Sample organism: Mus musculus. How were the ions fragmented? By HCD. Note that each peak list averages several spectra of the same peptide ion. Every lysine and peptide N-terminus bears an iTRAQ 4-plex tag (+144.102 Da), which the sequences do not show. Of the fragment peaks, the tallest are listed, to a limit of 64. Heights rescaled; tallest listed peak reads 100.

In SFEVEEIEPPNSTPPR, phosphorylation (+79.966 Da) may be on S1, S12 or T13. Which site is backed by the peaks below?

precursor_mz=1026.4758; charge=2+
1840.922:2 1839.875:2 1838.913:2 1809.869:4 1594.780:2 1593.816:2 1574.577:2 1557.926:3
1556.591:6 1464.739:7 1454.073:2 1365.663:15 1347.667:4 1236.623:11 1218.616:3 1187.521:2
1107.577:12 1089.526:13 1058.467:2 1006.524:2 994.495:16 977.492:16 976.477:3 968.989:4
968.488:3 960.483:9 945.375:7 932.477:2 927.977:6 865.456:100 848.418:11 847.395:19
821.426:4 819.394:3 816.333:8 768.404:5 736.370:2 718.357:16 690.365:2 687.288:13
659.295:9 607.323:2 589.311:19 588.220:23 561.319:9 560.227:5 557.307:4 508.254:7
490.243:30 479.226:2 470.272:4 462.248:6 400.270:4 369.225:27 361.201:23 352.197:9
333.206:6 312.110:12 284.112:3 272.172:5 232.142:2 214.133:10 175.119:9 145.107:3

Modification site S1, peptide S[Phospho]FEVEEIEPPNSTPPR. Looking at b3 at 588.220, y8 at 865.456 and y9 at 994.495, the match is with S1, not with S12. There is a fit between b3 at 588.220, y8 at 865.456 and y9 at 994.495 and S1, and none between b3 at 588.220, y8 at 865.456 and y9 at 994.495 and T13.

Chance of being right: 0.99
Fragment assignments: 175.119 (y1), 272.172 (y2), 369.225 (y3), 470.272 (y4), 557.307 (y5), 768.404 (y7), 865.456 (y8), 994.495 (y9), 1107.577 (y10), 1236.623 (y11), 1365.663 (y12), 1464.739 (y13), 312.110 (b1), 588.220 (b3), 687.288 (b4), 816.333 (b5), 945.375 (b6), 1058.467 (b7), 352.197 (y3-NH3), 848.418 (y8-NH3), 976.477 (y9-H2O), 1218.616 (y11-H2O), 1347.667 (y12-H2O), 361.201 (b2-H3PO4), 490.243 (b3-H3PO4), 589.311 (b4-H3PO4), 718.357 (b5-H3PO4), 847.395 (b6-H3PO4), 960.483 (b7-H3PO4), 1089.526 (b8-H3PO4), 284.112 (a1), 560.227 (a3), 659.295 (a4), 977.492 (precursor-H3PO4 2+), 145.107 (cleaved tag)